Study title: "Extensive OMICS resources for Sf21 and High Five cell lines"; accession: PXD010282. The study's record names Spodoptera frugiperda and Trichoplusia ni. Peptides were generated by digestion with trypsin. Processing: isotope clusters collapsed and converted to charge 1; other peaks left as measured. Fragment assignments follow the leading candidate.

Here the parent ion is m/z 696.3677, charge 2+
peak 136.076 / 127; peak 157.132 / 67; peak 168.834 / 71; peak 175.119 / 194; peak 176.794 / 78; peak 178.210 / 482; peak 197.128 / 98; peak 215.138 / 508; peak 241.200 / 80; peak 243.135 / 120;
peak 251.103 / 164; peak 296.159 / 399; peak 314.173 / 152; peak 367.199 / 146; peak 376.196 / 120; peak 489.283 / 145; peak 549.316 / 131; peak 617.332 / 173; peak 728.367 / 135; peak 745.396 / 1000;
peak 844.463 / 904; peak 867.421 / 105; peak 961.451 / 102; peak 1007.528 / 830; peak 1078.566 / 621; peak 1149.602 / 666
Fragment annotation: [(136.076, "immonium Y"), (175.119, "y1"), (215.138, "a2"), (243.135, "b2"), (296.159, "b3-H2O"), (314.173, "b3"), (367.199, "b4-H2O"), (376.196, "y4"), (489.283, "y5"), (617.332, "y6"), (728.367, "y7-NH3"), (745.396, "y7"), (844.463, "y8"), (1007.528, "y9"), (1078.566, "y10"), (1149.602, "y11")]
Possible peptides:
1. EIAAYVQQLSGGR [99%]
Modified residues: none
Elemental formula: C60H98N18O20
Theoretical neutral mass: 1390.7205 Da
Explained intensity: 82%
Bonds covered: 9 of 12
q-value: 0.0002
Protein: Methionine--tRNA ligase, cytoplasmic (LOC113507470, A0A7E5X122)
Residues whose order the peaks leave open: E1-I2, S10-G12